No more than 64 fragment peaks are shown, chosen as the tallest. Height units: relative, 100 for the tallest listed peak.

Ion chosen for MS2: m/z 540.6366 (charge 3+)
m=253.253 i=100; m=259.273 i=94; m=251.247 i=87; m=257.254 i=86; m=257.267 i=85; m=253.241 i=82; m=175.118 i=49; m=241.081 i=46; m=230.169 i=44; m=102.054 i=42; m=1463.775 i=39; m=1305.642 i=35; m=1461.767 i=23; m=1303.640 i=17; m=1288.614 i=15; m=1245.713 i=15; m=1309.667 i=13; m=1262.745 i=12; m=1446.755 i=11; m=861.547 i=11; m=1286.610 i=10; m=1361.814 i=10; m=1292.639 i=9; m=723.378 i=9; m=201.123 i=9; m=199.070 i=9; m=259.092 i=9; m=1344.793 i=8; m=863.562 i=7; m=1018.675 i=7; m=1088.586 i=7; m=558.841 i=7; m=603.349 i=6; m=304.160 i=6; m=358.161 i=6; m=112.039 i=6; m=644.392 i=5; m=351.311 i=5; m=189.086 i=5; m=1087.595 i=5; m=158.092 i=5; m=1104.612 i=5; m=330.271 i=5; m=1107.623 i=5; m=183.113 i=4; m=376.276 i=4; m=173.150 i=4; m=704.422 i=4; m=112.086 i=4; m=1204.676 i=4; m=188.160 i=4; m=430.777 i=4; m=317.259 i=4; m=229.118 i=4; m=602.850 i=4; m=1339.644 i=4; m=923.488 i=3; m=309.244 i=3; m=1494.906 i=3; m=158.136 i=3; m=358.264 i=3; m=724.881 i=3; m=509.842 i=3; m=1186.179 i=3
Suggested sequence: [Acetyl]-SEVEDK[TMT6plex]K[TMT6plex]ER
Confidence in the match: 0.98
Molecular formula: C63[13C]8H120N16[15N]2O24 | Calculated monoisotopic mass: 1618.8932 Da | Intensity explained: 24% | Protein: 14-3-3 protein epsilon (MGAL_10B065428, A0A8B6HI14) | Residues: 2-10 | Protein's organism: Mytilus galloprovincialis | Precursor neutral mass: 1618.888 Da
Ion assignments: [(175.118, "y1"), (241.081, "b2-H2O"), (230.169, "whole tag"), (102.054, "a1"), (1245.713, "y6-NH3"), (1262.745, "y6"), (1361.814, "y7"), (259.092, "b2"), (1344.793, "y7-NH3"), (1018.675, "y4"), (558.841, "y5-NH3(2+)"), (304.160, "y2"), (358.161, "b3"), (644.392, "y3-NH3"), (158.092, "y1-NH3"), (112.086, "R-NH3 immonium"), (509.842, "y4(2+)")]

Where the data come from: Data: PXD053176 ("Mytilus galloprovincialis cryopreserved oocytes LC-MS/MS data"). The sample is from Mytilus galloprovincialis. Sample conditions: material: oocytes; multiplexed conditions: seawater control, DMSO 1.5 M, ethylene glycol 1.5 M, each cryoprotectant with flash freezing or monitored slow freezing; fraction: 1. Cleaved with trypsin. MS/MS acquired on LTQ Orbitrap Elite.